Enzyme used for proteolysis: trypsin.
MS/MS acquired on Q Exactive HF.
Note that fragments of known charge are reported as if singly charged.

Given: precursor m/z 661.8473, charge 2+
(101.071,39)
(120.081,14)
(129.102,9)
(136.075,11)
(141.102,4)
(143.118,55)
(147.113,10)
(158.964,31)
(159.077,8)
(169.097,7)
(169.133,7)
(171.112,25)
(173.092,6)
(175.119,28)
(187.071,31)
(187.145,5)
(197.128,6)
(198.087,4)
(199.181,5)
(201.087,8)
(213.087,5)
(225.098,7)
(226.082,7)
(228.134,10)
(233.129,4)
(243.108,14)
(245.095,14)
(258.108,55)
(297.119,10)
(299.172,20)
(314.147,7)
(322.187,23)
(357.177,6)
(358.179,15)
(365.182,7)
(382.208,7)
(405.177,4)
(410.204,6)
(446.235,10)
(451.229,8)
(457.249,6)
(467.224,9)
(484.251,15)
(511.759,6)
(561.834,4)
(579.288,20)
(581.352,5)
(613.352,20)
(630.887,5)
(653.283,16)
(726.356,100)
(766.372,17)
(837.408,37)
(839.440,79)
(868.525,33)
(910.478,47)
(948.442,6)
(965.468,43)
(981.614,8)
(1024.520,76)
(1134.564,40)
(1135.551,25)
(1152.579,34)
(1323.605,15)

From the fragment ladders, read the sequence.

For precursor m/z 661.8473 and charge 2+: neutral mass 1321.680 Da.

Start at 19.018 (water plus a proton) and follow the y series from the C-terminus:
y1 175.119: +156.101 = R
y2 322.187: +147.068 = F
y3 451.229: +129.042 = E
y4 579.288: +128.059 = Q
y5 726.356: +147.068 = F
y6 839.440: +113.084 = L/I
y7 910.478: +71.038 = A
y8 1024.520: +114.042 = N
y9 1152.579: +128.059 = Q
What remains between the final y ion and the whole peptide (MH+)? 170.11 = a gap that fits A + V, or G + L/I (order open)

b series from the N-terminal end, starting value H+ (1.007):
b2 171.112: +170.105 = a gap that fits A + V, or G + L/I (order open)
b3 299.172: +128.060 = Q
b5 484.251: +185.079 = a gap that fits A + N, or G + Q (order open)

What the steps support is [170.105 Da]QNALFQEFR; they leave the rest open. Any L could be I.

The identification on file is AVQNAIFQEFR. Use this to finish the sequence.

AV weighs 170.106, for the gap of 170.105.
Its calculated mass is 1321.678 Da, and the precursor gives 1321.680.

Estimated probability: 99%
Ions assigned: y1 = 175.119, y2 = 322.187, y3 = 451.229, y4 = 579.288, y5 = 726.356, y6 = 839.440, y7 = 910.478, y8 = 1024.520, y9 = 1152.579, b2 = 171.112, b3 = 299.172, b5 = 484.251, y9-H2O = 1134.564, y9-NH3 = 1135.551, b5-NH3 = 467.224, a2 = 143.118, internal-VQ = 228.134, internal-QN = 243.108, internal-QE = 258.108, internal-QNA = 314.147, internal-FQE = 405.177, immonium Q = 101.071, immonium F = 120.081